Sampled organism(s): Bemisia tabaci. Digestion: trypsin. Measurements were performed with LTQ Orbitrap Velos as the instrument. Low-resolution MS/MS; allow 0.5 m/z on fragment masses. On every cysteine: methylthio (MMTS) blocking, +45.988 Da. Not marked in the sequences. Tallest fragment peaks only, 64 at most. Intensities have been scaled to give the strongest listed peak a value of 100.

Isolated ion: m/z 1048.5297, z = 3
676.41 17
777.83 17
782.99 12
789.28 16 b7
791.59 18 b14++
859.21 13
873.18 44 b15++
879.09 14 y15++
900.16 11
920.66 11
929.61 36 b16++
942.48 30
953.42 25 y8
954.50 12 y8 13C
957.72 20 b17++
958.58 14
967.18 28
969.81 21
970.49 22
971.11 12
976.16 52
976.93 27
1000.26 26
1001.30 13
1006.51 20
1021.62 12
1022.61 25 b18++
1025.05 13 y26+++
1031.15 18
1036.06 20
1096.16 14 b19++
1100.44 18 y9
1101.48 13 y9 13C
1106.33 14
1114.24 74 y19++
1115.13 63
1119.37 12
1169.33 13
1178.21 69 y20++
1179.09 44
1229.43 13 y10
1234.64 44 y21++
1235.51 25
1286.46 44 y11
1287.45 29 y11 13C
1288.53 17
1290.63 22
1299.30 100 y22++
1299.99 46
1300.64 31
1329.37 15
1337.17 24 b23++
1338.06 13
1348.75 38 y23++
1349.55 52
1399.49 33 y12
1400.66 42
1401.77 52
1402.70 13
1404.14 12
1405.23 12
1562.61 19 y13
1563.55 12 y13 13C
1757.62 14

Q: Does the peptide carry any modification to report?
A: The answer is no.

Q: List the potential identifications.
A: AFTQVEIKPEMIGHYLGEFSMTYKPVK, probable

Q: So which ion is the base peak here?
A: m/z 1299.30: y22++, the last 22 residues (EIKPEMIGHYLGEFSMTYKPVK), charge 2+.

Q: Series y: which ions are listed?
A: y8, y9, y10, y11, y12, y13, y15, y19, y20, y21, y22, y23 and y26.

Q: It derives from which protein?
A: 40S ribosomal protein S15 (BEMITA_LOCUS636, A0A9N9ZZP3), residues 103 to 129.

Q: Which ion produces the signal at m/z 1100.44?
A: Identity of m/z 1100.44: y9 - the last 9 residues (FSMTYKPVK), charge 1+.